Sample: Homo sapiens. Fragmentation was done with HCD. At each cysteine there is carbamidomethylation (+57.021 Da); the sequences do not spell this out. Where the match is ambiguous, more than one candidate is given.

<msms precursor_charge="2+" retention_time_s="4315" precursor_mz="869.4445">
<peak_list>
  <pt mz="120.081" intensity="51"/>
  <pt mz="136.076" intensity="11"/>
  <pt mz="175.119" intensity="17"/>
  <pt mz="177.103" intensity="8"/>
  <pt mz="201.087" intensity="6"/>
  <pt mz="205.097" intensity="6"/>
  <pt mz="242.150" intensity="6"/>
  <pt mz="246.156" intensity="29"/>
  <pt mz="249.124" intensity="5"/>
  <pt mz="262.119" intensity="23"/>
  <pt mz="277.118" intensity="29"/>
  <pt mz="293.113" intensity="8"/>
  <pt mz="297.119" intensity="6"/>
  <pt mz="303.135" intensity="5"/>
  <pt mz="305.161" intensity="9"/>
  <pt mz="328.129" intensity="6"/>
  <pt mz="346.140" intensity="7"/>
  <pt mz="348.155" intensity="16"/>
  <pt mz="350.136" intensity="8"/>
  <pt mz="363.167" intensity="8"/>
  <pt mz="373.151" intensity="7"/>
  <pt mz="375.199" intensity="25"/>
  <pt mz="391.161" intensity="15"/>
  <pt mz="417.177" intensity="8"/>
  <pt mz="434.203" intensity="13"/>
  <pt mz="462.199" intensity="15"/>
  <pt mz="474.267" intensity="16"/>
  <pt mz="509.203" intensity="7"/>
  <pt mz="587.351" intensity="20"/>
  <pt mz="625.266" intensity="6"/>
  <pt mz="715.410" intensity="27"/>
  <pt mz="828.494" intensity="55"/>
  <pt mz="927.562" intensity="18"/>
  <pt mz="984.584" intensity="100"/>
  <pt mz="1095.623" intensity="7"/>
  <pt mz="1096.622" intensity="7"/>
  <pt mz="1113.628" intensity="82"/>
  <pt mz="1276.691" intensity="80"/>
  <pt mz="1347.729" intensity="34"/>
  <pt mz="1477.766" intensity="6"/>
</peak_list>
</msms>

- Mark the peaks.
  984.584 → y9
1113.628 → y10
1276.691 → y11
828.494 → y7
120.081 → Imm-F
1347.729 → y12
277.118 → int. FE
246.156 → y2
715.410 → y6
375.199 → y3
262.119 → b3
587.351 → y5
927.562 → y8
175.119 → y1
348.155 → int. FEA
474.267 → y4
391.161 → b4
462.199 → b5
434.203 → a5
136.076 → Imm-Y
363.167 → a4
293.113 → int. YE
177.103 → int. GF-CO
350.136 → int. YEG
373.151 → b4-H2O
1096.622 → y10-H2O 13C
1095.623 → y10-H2O
201.087 → int. EA
205.097 → int. GF
242.150 → int. LQ
625.266 → b6
249.124 → int. FE-CO

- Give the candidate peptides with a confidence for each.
  GGFEAYEGVLQLVEAR
Certainty: 99%

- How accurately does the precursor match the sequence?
  Taking 869.4440 as the calculated m/z, the error equals +0.6 ppm.